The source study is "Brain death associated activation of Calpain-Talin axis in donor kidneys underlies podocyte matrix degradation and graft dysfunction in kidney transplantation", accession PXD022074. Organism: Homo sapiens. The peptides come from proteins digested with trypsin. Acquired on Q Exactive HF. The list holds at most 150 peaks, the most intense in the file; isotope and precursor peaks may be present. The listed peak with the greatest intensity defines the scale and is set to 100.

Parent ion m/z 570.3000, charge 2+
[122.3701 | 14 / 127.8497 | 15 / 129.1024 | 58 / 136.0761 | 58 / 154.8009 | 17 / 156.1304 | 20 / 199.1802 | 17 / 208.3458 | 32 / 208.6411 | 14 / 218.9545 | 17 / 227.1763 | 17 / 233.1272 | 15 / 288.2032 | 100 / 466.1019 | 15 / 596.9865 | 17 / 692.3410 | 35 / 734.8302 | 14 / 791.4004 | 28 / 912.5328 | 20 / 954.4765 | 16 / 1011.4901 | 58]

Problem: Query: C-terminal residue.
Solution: R = arginine.

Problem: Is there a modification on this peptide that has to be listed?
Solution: The answer is no.

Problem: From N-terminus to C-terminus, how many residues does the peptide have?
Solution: Number of residues: 10.

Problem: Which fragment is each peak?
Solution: 288.2032 = y2 +LR, 692.3410 = y6, 791.4004 = y7 +V, 954.4765 = y8 +Y, 1011.4901 = y9 +G, 136.0761 = imm. Y

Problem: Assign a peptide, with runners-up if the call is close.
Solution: KGYVMASDLR
How sure: very strong

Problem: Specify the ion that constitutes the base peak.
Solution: Peak m/z 288.2032 -> y2: the last 2 residues (LR), charge 1+.